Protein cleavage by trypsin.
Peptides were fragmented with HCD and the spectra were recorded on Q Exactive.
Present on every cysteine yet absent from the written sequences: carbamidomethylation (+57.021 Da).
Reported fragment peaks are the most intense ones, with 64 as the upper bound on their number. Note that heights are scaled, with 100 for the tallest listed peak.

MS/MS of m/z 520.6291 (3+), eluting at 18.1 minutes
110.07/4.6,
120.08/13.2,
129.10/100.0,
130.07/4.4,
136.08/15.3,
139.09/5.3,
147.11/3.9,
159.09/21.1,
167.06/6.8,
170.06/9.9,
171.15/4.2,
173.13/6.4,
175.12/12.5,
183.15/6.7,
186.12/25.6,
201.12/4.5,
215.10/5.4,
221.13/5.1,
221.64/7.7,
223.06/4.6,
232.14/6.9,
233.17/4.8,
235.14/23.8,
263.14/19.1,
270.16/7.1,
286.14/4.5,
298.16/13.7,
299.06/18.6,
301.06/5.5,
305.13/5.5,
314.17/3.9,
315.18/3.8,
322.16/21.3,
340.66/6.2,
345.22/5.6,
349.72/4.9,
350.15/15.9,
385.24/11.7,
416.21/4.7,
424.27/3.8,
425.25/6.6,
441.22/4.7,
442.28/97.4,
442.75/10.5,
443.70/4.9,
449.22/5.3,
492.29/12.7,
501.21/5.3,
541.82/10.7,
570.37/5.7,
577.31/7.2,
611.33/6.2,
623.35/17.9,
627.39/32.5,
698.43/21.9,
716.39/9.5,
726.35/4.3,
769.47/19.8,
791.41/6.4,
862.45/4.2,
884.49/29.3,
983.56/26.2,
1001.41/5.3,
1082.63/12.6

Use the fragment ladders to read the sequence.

The precursor ion (m/z 520.6291, charge 3+) has a neutral mass of 1558.865 Da.

For the y series, read from the C-terminus and start from water plus a proton (19.018):
y1 175.12: +156.10 = R
y2 232.14: +57.02 = G
y3 345.22: +113.08 = L/I
y4 442.28: +97.06 = P
y5 570.37: +128.09 = K
y6 627.39: +57.02 = G
y7 698.43: +71.04 = A
y8 769.47: +71.04 = A
y9 884.49: +115.02 = D
y10 983.56: +99.07 = V
y11 1082.63: +99.07 = V
Last y ion to whole peptide (MH+): 477.24 = a gap, left open

b series, read from the N-terminus, beginning at a proton (1.007):
b2 315.18: +314.17 = a gap that could be K + W
b4 577.31: +262.13 = a gap that could be V + Y
b6 791.41: +214.10 = a gap that could be D + V
b7 862.45: +71.04 = A

Given the precursor mass, the b ion at 315.18 and the y ion at 1082.63 break bonds that are 163.07 apart: Y

The steps fix <314.17>YVVDAAGKPLGR, where a mass stands for residues that they leave open. L stands for leucine or isoleucine, which have the same mass.

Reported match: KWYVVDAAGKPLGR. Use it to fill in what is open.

KW accounts for the 314.17 gap (calc. 314.174).
Calculated mass 1558.862 Da; observed 1558.865 Da.

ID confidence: firm
Assignments: 175.12 (y1); 232.14 (y2); 345.22 (y3); 442.28 (y4); 221.64 (y4++); 570.37 (y5); 627.39 (y6); 698.43 (y7); 349.72 (y7++); 769.47 (y8); 385.24 (y8++); 884.49 (y9); 442.75 (y9++); 983.56 (y10); 492.29 (y10++); 1082.63 (y11); 541.82 (y11++); 623.35 (y12++); 716.39 (y13++); 315.18 (b2); 577.31 (b4); 791.41 (b6); 862.45 (b7); 424.27 (y4-H2O); 425.25 (y4-NH3); 298.16 (b2-NH3); 186.12 (int. GK); 215.10 (int. VD); 235.14 (int. YV-CO); 263.14 (int. YV); 286.14 (int. VDA); 314.17 (int. VVD); 322.16 (int. WY-CO); 350.15 (int. WY); 449.22 (int. WYV); 136.08 (imm Y); 159.09 (imm W)